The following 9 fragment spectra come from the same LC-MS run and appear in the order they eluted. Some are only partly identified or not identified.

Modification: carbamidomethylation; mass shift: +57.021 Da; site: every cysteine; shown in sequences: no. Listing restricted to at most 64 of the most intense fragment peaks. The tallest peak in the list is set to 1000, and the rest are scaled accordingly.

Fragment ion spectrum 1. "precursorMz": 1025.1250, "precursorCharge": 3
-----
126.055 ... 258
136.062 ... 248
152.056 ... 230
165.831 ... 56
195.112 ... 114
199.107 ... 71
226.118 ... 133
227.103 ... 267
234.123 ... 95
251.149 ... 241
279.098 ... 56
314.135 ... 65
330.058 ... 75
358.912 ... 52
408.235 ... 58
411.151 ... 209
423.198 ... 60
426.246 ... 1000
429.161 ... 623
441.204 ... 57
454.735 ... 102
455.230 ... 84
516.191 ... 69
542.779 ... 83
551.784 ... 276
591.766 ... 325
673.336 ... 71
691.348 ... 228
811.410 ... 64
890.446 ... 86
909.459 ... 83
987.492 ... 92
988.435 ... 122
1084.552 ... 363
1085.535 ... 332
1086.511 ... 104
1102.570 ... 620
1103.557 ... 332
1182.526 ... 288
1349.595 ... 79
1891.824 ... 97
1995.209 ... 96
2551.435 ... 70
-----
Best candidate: IHPQSQPQEDTSPESDIPPPPNSS[Phospho]PPGR as its M+2 isotope - 0.50; or IHPQSQPQEDTSPESDIPPPPNS[Phospho]SPPGR as its M+2 isotope - 0.05
Localization is not certain.
Peak labels (top candidate): 426.246 -> y4, 1182.526 -> y11, 591.766 -> y11^2+, 251.149 -> b2, 691.348 -> b6, 408.235 -> y4-H2O, 890.446 -> y9-H3PO4, 987.492 -> y10-H3PO4, 1084.552 -> y11-H3PO4, 542.779 -> y11-H3PO4^2+, 673.336 -> b6-H2O, 314.135 -> int. SPE, 429.161 -> int. PESD, 441.204 -> int. PQSQ

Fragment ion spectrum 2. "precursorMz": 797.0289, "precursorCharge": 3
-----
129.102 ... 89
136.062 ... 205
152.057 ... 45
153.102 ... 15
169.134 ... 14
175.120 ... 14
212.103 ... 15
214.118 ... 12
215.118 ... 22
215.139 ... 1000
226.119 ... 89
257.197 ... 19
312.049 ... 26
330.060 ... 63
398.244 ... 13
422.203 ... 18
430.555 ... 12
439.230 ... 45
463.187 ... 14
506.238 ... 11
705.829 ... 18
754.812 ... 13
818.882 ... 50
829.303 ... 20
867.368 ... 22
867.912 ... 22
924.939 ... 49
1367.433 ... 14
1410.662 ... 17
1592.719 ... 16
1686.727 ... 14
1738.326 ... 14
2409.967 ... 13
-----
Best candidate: KKPSEGEEEAAS[Phospho]AGGPQVNPMPV - 0.60; or KKPS[Phospho]EGEEEAASAGGPQVNPMPV - 0.30
Localization is not certain.
Peak labels (top candidate): 215.139 -> y2, 257.197 -> b2, 129.102 -> b2^2+, 754.812 -> b15^2+, 867.368 -> b17^2+, 705.829 -> b15-H3PO4^2+, 867.912 -> b18-H3PO4^2+, 924.939 -> b19-H3PO4^2+, 212.103 -> int. NP, 214.118 -> int. VN, 226.119 -> int. PQ, 439.230 -> int. PQVN

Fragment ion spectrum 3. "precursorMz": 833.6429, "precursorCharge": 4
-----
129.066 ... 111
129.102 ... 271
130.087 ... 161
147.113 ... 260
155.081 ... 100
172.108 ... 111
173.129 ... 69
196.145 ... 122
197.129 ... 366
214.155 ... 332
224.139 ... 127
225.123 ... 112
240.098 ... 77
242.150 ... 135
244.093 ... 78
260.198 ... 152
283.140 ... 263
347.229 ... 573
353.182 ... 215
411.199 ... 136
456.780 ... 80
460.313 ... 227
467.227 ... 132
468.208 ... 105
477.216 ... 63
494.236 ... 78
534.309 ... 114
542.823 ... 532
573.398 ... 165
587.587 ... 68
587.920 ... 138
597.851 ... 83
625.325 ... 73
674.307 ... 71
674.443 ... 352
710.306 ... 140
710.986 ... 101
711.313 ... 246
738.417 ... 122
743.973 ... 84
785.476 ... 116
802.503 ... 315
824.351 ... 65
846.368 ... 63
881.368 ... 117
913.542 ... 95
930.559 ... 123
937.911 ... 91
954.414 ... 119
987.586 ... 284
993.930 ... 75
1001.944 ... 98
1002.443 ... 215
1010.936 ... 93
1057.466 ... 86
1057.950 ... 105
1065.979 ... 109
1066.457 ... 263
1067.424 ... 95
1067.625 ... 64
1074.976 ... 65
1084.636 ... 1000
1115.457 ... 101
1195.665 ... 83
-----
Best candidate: QLQDQDKDKEDDGGHS[Phospho]LEQPGQQTLISLK as its M+1 isotope - 0.90
Bond coverage: 11 of 28; Order taken from the database: Q1-L2, Q3-Q19
Peak labels: 147.113 -> y1, 260.198 -> y2, 347.229 -> y3, 460.313 -> y4, 573.398 -> y5, 674.443 -> y6, 802.503 -> y7, 930.559 -> y8, 987.586 -> y9, 1084.636 -> y10, 542.823 -> y10^2+, 242.150 -> b2, 129.102 -> y1-H2O, 130.087 -> y1-NH3, 785.476 -> y7-NH3, 913.542 -> y8-NH3, 456.780 -> y8-H2O^2+, 534.309 -> y10-NH3^2+, 1195.665 -> y11-NH3, 597.851 -> y11-H2O^2+, 224.139 -> b2-H2O, 225.123 -> b2-NH3, 353.182 -> b3-NH3, 467.227 -> b4-H2O, 468.208 -> b4-NH3, 710.306 -> b6-H2O, 954.414 -> b8-NH3, 477.216 -> b8-H2O^2+, 846.368 -> b15-H2O^2+, 1074.976 -> b19-H3PO4^2+, 1115.457 -> b19-NH3^2+, 214.155 -> a2, 155.081 -> int. PG, 244.093 -> int. QD, 283.140 -> int. QPG, 411.199 -> int. QPGQ, 711.313 -> b6-H2O iso1

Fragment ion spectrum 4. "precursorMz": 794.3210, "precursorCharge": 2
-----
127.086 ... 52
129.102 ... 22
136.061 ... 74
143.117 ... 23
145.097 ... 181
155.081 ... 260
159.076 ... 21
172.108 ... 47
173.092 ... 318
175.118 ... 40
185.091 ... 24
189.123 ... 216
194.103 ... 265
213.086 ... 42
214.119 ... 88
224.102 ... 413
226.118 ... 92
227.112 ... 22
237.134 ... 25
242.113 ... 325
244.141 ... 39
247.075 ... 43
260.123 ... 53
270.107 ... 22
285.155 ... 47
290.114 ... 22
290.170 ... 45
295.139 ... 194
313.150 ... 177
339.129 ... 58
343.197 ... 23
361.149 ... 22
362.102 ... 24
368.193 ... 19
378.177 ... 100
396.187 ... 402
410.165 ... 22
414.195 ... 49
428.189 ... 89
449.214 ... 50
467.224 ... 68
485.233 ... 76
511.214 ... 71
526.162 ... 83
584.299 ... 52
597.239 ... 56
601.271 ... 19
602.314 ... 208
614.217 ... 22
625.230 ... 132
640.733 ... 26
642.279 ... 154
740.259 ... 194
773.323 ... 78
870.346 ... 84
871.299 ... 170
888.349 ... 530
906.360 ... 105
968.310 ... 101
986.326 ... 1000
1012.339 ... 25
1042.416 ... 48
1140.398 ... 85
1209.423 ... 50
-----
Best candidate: SRS[Phospho]DVDMDPGSATAV - 0.95
Mass error: -0.6 ppm; Bond coverage: 10 of 14; Specificity: one end was not made by the enzyme; Order taken from the database: S1-R2, S3-D4, P9-G10, A14-V15
Peak labels: 189.123 -> y2, 290.170 -> y3, 602.314 -> y7, 244.141 -> b2, 526.162 -> b4, 625.230 -> b5, 740.259 -> b6, 871.299 -> b7, 986.326 -> b8, 1140.398 -> b10, 614.217 -> b11^2+, 343.197 -> y4-H2O, 584.299 -> y7-H2O, 227.112 -> b2-NH3, 428.189 -> b4-H3PO4, 642.279 -> b6-H3PO4, 773.323 -> b7-H3PO4, 888.349 -> b8-H3PO4, 968.310 -> b8-H2O, 1042.416 -> b10-H3PO4, 1209.423 -> b11-H2O, 640.733 -> b12-H2O^2+, 597.239 -> a5, 127.086 -> int. PG-CO, 145.097 -> int. AT-CO, 155.081 -> int. PG, 159.076 -> int. SA, 173.092 -> int. AT, 185.091 -> int. DP-CO, 213.086 -> int. DP, 224.102 -> int. PGS-H2O, 242.113 -> int. PGS, 247.075 -> int. DM, 260.123 -> int. SAT, 270.107 -> int. DPG, 313.150 -> int. PGSA, 362.102 -> int. DMD, 414.195 -> int. PGSAT, 485.233 -> int. PGSATA

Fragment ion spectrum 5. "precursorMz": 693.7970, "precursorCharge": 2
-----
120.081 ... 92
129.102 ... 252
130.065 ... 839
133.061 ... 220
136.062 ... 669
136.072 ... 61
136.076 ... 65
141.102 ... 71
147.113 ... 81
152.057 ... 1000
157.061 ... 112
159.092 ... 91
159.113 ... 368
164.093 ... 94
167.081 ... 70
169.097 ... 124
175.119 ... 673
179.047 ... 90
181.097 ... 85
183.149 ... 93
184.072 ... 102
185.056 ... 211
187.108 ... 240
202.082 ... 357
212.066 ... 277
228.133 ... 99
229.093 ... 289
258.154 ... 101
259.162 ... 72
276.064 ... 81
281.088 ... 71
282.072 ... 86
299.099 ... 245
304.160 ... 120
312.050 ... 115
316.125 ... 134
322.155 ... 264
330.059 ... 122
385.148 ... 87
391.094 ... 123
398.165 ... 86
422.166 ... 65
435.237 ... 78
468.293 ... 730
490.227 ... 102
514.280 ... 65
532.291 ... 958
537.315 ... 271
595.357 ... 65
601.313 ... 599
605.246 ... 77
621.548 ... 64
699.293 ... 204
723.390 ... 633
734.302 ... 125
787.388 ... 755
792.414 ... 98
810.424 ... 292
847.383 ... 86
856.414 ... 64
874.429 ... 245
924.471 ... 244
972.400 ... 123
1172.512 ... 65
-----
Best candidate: VSNNSWS[Phospho]PIM[Oxidation]R - 0.99
Mass error: -0.3 ppm; Bond coverage: 7 of 10; Specificity: one end was not made by the enzyme; Order taken from the database: V1-S2, S5-W6
Peak labels: 175.119 -> y1, 322.155 -> y2, 435.237 -> y3, 532.291 -> y4, 699.293 -> y5, 972.400 -> y7, 187.108 -> b2, 258.154 -> y2-CH4SO, 468.293 -> y4-CH4SO, 514.280 -> y4-H2O, 601.313 -> y5-H3PO4, 787.388 -> y6-H3PO4, 874.429 -> y7-H3PO4, 169.097 -> b2-H2O, 398.165 -> b4-NH3, 159.113 -> a2, 316.125 -> int. SNN, 159.092 -> Imm-W

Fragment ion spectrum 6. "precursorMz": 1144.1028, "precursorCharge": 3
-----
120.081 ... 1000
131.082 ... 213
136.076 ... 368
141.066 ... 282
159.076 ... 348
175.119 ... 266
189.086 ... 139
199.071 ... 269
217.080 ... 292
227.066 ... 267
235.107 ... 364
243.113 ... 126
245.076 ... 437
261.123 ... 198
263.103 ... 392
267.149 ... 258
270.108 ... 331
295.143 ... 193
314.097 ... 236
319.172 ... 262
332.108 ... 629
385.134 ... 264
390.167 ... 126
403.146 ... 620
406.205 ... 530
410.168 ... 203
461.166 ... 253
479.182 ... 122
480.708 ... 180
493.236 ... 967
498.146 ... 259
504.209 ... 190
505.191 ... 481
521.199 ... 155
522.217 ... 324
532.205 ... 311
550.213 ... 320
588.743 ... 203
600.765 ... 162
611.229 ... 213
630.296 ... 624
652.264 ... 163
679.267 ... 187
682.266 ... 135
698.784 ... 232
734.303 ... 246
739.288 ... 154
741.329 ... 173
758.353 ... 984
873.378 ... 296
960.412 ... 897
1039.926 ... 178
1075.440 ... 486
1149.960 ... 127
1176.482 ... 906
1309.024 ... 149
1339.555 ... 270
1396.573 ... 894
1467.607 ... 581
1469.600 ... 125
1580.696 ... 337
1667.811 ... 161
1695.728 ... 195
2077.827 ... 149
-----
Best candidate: ASEDFFGSSSGYSS[Phospho]EDDLAGYTDSDQHSSGSR as its M+2 isotope - 0.25; or ASEDFFGSSSGYS[Phospho]SEDDLAGYTDSDQHSSGSR as its M+2 isotope - 0.20; or ASEDFFGSS[Phospho]SGYSSEDDLAGYTDSDQHSSGSR as its M+2 isotope - 0.20; or ASEDFFGSSS[Phospho]GYSSEDDLAGYTDSDQHSSGSR as its M+2 isotope - 0.20
Localization is not certain.
Peak labels (top candidate): 175.119 -> y1, 319.172 -> y3, 406.205 -> y4, 493.236 -> y5, 630.296 -> y6, 758.353 -> y7, 873.378 -> y8, 960.412 -> y9, 480.708 -> y9^2+, 1075.440 -> y10, 1176.482 -> y11, 588.743 -> y11^2+, 1339.555 -> y12, 1396.573 -> y13, 698.784 -> y13^2+, 1467.607 -> y14, 734.303 -> y14^2+, 1580.696 -> y15, 1695.728 -> y16, 159.076 -> b2, 403.146 -> b4, 550.213 -> b5, 741.329 -> y7-NH3, 141.066 -> b2-H2O, 270.108 -> b3-H2O, 385.134 -> b4-H2O, 532.205 -> b5-H2O, 679.267 -> b6-H2O, 131.082 -> a2, 522.217 -> a5, 189.086 -> int. SE-CO, 199.071 -> int. SE-H2O, 217.080 -> int. SE, 227.066 -> int. ED-H2O, 235.107 -> int. DF-CO, 245.076 -> int. ED, 263.103 -> int. DF, 267.149 -> int. FF-CO, 295.143 -> int. FF, 314.097 -> int. SED-H2O, 332.108 -> int. SED, 410.168 -> int. DFF, 120.081 -> Imm-F, 136.076 -> Imm-Y

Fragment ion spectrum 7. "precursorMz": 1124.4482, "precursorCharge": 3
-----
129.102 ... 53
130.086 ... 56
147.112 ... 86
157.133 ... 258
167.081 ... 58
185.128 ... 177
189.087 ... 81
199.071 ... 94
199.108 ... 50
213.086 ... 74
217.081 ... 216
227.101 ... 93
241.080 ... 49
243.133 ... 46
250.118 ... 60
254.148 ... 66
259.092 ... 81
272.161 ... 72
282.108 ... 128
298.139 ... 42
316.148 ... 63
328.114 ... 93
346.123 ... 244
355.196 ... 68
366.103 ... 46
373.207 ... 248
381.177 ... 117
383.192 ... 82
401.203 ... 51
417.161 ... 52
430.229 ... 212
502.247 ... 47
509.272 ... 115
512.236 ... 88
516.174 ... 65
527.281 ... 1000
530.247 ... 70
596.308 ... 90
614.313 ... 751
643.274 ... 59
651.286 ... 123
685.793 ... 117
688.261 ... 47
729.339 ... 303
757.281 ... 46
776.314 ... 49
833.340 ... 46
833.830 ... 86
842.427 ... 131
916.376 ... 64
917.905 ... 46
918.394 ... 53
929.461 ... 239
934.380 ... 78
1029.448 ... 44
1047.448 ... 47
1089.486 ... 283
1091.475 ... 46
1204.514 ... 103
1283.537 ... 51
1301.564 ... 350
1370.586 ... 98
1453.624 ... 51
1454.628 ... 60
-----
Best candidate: ALSEEMGDTLEEGS[Phospho]ASP[Oxidation]TS[Phospho]PDCSLDSPGPEK as its M+2 isotope - 0.70; or ALSEEM[Oxidation]GDTLEEGSAS[Phospho]PTS[Phospho]PDCSLDSPGPEK as its M+2 isotope - 0.15
Localization is not certain.
Peak labels (top candidate): 147.112 -> y1, 373.207 -> y3, 430.229 -> y4, 527.281 -> y5, 614.313 -> y6, 729.339 -> y7, 842.427 -> y8, 929.461 -> y9, 1089.486 -> y10, 1204.514 -> y11, 1301.564 -> y12, 651.286 -> y12^2+, 185.128 -> b2, 272.161 -> b3, 401.203 -> b4, 530.247 -> b5, 833.340 -> b8, 934.380 -> b9, 129.102 -> y1-H2O, 130.086 -> y1-NH3, 355.196 -> y3-H2O, 509.272 -> y5-H2O, 596.308 -> y6-H2O, 1370.586 -> y13-H3PO4, 685.793 -> y13-H3PO4^2+, 254.148 -> b3-H2O, 383.192 -> b4-H2O, 512.236 -> b5-H2O, 643.274 -> b6-H2O, 916.376 -> b9-H2O, 1029.448 -> b10-H2O, 157.133 -> a2, 502.247 -> a5, 189.087 -> int. SE-CO, 199.071 -> int. SE-H2O, 199.108 -> int. PE-CO, 213.086 -> int. PD, 217.081 -> int. SE, 227.101 -> int. PE, 241.080 -> int. EE-H2O, 243.133 -> int. LE, 259.092 -> int. EE, 298.139 -> int. SLD-H2O, 316.148 -> int. SLD, 328.114 -> int. SEE-H2O, 346.123 -> int. SEE, 366.103 -> int. TS[Phospho]P, 381.177 -> int. PGPE, 688.261 -> int. PDCSLD

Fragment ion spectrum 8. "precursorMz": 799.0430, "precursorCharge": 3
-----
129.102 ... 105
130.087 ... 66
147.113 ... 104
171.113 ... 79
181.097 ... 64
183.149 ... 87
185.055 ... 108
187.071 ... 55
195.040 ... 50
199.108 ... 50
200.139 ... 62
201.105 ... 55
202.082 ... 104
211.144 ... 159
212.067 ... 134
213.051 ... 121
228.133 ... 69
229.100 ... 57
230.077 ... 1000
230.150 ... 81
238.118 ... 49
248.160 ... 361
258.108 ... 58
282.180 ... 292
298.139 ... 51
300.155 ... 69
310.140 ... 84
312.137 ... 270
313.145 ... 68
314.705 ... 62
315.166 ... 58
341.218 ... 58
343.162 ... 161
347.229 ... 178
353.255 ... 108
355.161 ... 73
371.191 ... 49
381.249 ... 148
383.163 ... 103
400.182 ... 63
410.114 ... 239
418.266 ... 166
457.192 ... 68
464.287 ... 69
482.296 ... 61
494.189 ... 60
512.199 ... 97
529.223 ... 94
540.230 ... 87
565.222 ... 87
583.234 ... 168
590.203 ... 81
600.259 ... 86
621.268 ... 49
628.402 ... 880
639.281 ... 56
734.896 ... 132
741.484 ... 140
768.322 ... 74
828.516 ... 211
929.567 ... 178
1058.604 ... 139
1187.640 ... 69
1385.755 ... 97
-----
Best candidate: DNLGEAPMT[Phospho]PTEETSLPLAVTK as its M+1 isotope - 0.98
Bond coverage: 16 of 21; Order taken from the database: D1-N2, P7-T9, P10-T11, P17-L18
Peak labels: 147.113 -> y1, 248.160 -> y2, 347.229 -> y3, 418.266 -> y4, 628.402 -> y6, 314.705 -> y6^2+, 741.484 -> y7, 828.516 -> y8, 929.567 -> y9, 1058.604 -> y10, 1187.640 -> y11, 1385.755 -> y13, 230.077 -> b2, 343.162 -> b3, 400.182 -> b4, 529.223 -> b5, 600.259 -> b6, 129.102 -> y1-H2O, 130.087 -> y1-NH3, 230.150 -> y2-H2O, 734.896 -> y14-H3PO4^2+, 212.067 -> b2-H2O, 213.051 -> b2-NH3, 512.199 -> b5-NH3, 583.234 -> b6-NH3, 202.082 -> a2, 315.166 -> a3, 171.113 -> int. LG, 181.097 -> int. PT-H2O, 183.149 -> int. LP-CO, 187.071 -> int. GE, 199.108 -> int. PT, 200.139 -> int. NL-CO, 201.105 -> int. PM-CO, 211.144 -> int. LP, 228.133 -> int. NL, 229.100 -> int. PM, 258.108 -> int. GEA, 282.180 -> int. PLA, 298.139 -> int. EAP, 300.155 -> int. LGE, 355.161 -> int. GEAP, 371.191 -> int. LGEA, 381.249 -> int. PLAV, 410.114 -> int. PMT[Phospho], 457.192 -> int. PTEE, 482.296 -> int. PLAVT

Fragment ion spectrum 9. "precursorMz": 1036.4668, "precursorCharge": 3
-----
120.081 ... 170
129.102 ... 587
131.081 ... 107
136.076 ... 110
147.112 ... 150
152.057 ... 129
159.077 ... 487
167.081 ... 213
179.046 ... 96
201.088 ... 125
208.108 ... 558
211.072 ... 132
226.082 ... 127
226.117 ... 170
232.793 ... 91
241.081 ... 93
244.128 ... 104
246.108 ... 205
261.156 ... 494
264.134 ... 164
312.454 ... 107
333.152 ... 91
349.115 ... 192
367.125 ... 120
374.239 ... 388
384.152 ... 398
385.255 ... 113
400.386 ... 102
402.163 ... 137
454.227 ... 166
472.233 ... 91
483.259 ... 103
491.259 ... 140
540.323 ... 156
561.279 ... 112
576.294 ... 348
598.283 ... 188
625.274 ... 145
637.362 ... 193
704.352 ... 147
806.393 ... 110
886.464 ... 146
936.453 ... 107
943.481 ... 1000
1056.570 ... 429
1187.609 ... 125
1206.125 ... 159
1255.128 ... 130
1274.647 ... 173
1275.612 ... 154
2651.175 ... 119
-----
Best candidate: TGSSS[Phospho]PPGGLSKPGSQLDSMLGS[Phospho]LQSDLNK as its M+2 isotope - 0.75; or TGSS[Phospho]SPPGGLSKPGSQLDSMLGS[Phospho]LQSDLNK as its M+2 isotope - 0.15
Localization is not certain.
Peak labels (top candidate): 147.112 -> y1, 261.156 -> y2, 131.081 -> y2^2+, 374.239 -> y3, 576.294 -> y5, 704.352 -> y6, 159.077 -> b2, 246.108 -> b3, 129.102 -> y1-H2O, 244.128 -> y2-NH3, 472.233 -> y4-NH3, 886.464 -> y8-H3PO4, 943.481 -> y9-H3PO4, 1056.570 -> y10-H3PO4, 1187.609 -> y11-H3PO4, 1274.647 -> y12-H3PO4, 936.453 -> y18-H3PO4^2+, 1206.125 -> y24-H3PO4^2+, 402.163 -> b5-H3PO4, 483.259 -> int. PGSQL, 598.283 -> int. PGSQLD

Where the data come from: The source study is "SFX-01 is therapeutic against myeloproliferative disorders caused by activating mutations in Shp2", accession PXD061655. This sample is of Mus musculus origin. The study tests whether the sulforaphane complex SFX-01 inhibits hyperactive Shp2 in a Ptpn11 D61G mouse model of Noonan syndrome. For phosphoproteomics, CD11b+ myeloid bone marrow cells from wild-type or Ptpn11 D61G heterozygous mice were treated with PBS or 10 µM SFX-01 for 2 h, and their phosphopeptides were profiled. Recorded for this sample: material: CD11b+ myeloid bone marrow cells; genotype: Ptpn11 D61G heterozygous; time: 2 h; medium: serum-free medium; extract: TiO2-enriched phosphopeptides. Cleavage enzyme: trypsin. For these measurements the instrument was Q Exactive.